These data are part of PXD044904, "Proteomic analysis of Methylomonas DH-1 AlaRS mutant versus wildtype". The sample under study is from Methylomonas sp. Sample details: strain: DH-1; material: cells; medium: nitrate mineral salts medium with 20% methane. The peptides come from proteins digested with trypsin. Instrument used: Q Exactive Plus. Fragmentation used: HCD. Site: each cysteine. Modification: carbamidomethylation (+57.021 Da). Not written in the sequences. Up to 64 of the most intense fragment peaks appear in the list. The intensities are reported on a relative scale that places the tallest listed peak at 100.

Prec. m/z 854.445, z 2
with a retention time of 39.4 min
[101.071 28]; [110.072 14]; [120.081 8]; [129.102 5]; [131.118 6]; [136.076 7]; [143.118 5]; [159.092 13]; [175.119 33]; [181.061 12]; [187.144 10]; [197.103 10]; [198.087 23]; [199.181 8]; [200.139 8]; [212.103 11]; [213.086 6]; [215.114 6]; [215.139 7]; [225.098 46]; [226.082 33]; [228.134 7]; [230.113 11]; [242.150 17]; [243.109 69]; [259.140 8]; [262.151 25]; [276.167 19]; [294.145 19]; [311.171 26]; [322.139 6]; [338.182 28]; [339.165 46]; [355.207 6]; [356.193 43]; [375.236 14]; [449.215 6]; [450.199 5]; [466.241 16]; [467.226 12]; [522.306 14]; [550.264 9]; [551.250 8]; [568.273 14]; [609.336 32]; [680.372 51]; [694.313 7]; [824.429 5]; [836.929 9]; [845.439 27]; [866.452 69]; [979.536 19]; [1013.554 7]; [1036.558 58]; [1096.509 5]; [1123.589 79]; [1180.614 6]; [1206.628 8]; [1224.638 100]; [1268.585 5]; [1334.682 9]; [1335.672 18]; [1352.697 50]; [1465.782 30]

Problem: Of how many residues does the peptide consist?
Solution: 15 residues long.

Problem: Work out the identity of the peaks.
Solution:
  1224.638 y11
  1123.589 y10
  866.452 y7
  243.109 b2
  1036.558 y9
  680.372 y6
  1352.697 y12
  339.165 b3-NH3
  225.098 b2-H2O
  356.193 b3
  226.082 b2-NH3
  175.119 y1
  609.336 y5
  1465.782 y13
  101.071 a1
  338.182 b3-H2O
  845.439 prec-H2O^2
  276.167 y2
  979.536 y8
  1335.672 y12-NH3
  242.150 internal-LQ
  466.241 b4-H2O
  522.306 y4
  568.273 b5-NH3
  375.236 y3
  159.092 imm. W
  467.226 b4-NH3
  212.103 internal-QT-H2O
  230.113 internal-QT
  1334.682 y12-H2O
  120.081 imm. F
  1206.628 y11-H2O
  200.139 internal-NL-CO
  259.140 y2-NH3
  228.134 internal-NL
  215.114 a2
  824.429 b8-H2O

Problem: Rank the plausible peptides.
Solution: {"QNLQTSGLWASFVTR": "99%"}